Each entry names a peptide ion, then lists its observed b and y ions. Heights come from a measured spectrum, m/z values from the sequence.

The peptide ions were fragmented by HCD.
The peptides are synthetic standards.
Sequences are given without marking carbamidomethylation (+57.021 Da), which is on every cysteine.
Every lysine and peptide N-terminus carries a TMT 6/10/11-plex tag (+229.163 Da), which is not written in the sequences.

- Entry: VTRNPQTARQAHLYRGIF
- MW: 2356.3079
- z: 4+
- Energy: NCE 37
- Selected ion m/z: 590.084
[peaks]
[166.086, 79] y1
[293.697, 76] b3²⁺
[329.239, 21] b1
[350.719, 65] b4²⁺
[418.581, 41] b9³⁺
[430.286, 12] b2
[453.253, 21] y7²⁺
[461.267, 12] b10³⁺
[463.274, 6] b6²⁺
[478.265, 9] y12³⁺
[484.946, 9] b11³⁺
[492.293, 12] y4
[513.798, 38] b7²⁺
[530.632, 44] b12³⁺
[549.317, 76] b8²⁺
[568.327, 44] b13³⁺
[622.681, 38] b14³⁺
[627.367, 24] b9²⁺
[643.350, 15] y16³⁺
[655.356, 59] y5
[666.370, 12] y11²⁺
[677.033, 18] y17³⁺
[693.722, 9] b16³⁺
[716.894, 56] y12²⁺
[768.440, 65] y6
[780.923, 21] y13²⁺
[829.450, 100] y14²⁺
[886.471, 21] y15²⁺
[905.499, 26] y7
[976.536, 18] y8
[1104.595, 9] y9

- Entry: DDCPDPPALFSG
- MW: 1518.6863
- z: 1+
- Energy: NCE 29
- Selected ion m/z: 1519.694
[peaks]
[345.197, 2] b1
[460.224, 9] b2
[591.314, 1] y6
[620.255, 7] b3
[688.366, 21] y7
[717.307, 1] b4
[832.334, 100] b5
[900.446, 2] y9
[929.387, 3] b6
[1060.477, 2] y10
[1097.477, 4] b8
[1210.561, 5] b9
[1357.630, 4] b10
[1444.662, 2] b11

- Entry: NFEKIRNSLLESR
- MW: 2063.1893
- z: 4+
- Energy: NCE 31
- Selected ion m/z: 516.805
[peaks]
[175.119, 5] y1
[262.151, 49] y2
[344.213, 1] b1
[391.194, 5] y3
[416.261, 6] b6³⁺
[454.275, 4] b7³⁺
[482.298, 9] y10³⁺
[483.286, 3] b8³⁺
[489.295, 11] b4²⁺
[491.282, 2] b2
[504.278, 12] y4
[520.980, 4] b9³⁺
[545.837, 5] b5²⁺
[558.675, 12] b10³⁺
[574.335, 2] y12³⁺
[601.689, 100] b11³⁺
[617.362, 3] y5
[620.324, 3] b3
[630.700, 12] b12³⁺
[704.394, 3] y6
[780.967, 2] b9²⁺
[818.437, 6] y7
[837.509, 2] b10²⁺

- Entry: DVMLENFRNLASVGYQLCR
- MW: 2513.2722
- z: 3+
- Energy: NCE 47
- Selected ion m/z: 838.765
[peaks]
[175.119, 52] y1
[335.150, 13] y2
[345.197, 100] b1
[444.266, 61] b2
[448.234, 9] y3
[575.306, 72] b3
[617.826, 4] b8²⁺
[674.848, 4] b9²⁺
[688.390, 33] b4
[731.390, 5] b10²⁺
[739.356, 3] y5
[766.908, 4] b11²⁺
[792.409, 1] y13²⁺
[796.377, 12] y6
[810.424, 6] b12²⁺
[817.433, 25] b5
[888.469, 2] b14²⁺
[895.445, 4] y7
[931.476, 15] b6
[982.477, 7] y8
[1053.515, 8] y9
[1078.544, 4] b7
[1166.599, 2] y10
[1280.642, 3] y11

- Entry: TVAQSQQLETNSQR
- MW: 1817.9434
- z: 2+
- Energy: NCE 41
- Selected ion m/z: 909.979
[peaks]
[175.119, 57] y1
[303.178, 11] y2
[331.218, 100] b1
[390.210, 14] y3
[430.286, 75] b2
[501.323, 61] b3
[504.252, 13] y4
[605.300, 40] y5
[629.382, 52] b4
[716.414, 22] b5
[734.343, 12] y6
[844.473, 27] b6
[847.427, 13] y7
[972.531, 30] b7
[975.485, 10] y8
[1085.615, 9] b8
[1103.544, 11] y9
[1190.576, 25] y10
[1214.658, 7] b9
[1318.635, 10] y11
[1389.672, 21] y12
[1488.740, 12] y13

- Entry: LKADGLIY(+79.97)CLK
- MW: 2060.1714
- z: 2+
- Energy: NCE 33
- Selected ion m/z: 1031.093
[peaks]
[343.254, 12] b1
[376.276, 49] y1
[489.360, 11] y2
[528.845, 4] b6²⁺
[649.390, 9] y3
[700.512, 21] b2
[771.549, 13] b3
[786.917, 5] b9²⁺
[859.969, 13] y10²⁺
[886.576, 100] b4
[892.420, 12] y4
[943.598, 5] b5
[1005.504, 9] y5
[1056.682, 14] b6
[1118.588, 3] y6
[1169.766, 14] b7
[1175.610, 76] y7
[1290.637, 9] y8
[1361.674, 10] y9
[1412.796, 4] b8
[1685.910, 4] b10

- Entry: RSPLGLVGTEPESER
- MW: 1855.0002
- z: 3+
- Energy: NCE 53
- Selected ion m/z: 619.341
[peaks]
[175.119, 100] y1
[193.639, 34] b1²⁺
[237.155, 15] b2²⁺
[285.682, 4] b3²⁺
[304.162, 12] y2
[309.148, 2] y5²⁺
[342.224, 13] b4²⁺
[370.734, 53] b5²⁺
[386.271, 28] b1
[391.194, 43] y3
[424.193, 2] y7²⁺
[427.276, 23] b6²⁺
[473.303, 7] b2
[476.811, 7] b7²⁺
[505.321, 8] b8²⁺
[520.236, 13] y4
[555.845, 1] b9²⁺
[570.356, 4] b3
[617.289, 39] y5
[683.440, 8] b4
[740.462, 27] b5
[746.332, 2] y6
[847.379, 1] y7
[853.546, 6] b6
[904.401, 5] y8
[952.614, 1] b7
[1003.469, 1] y9

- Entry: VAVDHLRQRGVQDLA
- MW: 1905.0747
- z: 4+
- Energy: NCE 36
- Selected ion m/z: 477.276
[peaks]
[329.239, 3] b1
[376.219, 2] b5²⁺
[400.276, 6] b2
[487.626, 2] b11³⁺
[499.344, 2] b3
[510.811, 1] b7²⁺
[530.313, 8] b12³⁺
[568.655, 100] b13³⁺
[606.350, 2] b14³⁺
[614.371, 16] b4

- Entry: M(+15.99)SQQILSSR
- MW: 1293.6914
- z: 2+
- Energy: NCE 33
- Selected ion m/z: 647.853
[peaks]
[175.119, 100] y1
[720.355, 50] b4
[831.468, 50] y7
[918.500, 100] y8

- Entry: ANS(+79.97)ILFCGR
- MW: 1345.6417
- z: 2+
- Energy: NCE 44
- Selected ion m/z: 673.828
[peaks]
[175.119, 88] y1
[232.140, 43] y2
[301.207, 100] b1
[392.171, 31] y3
[415.250, 57] b2
[539.240, 33] y4
[652.324, 28] y5
[765.408, 19] y6
[808.417, 3] b5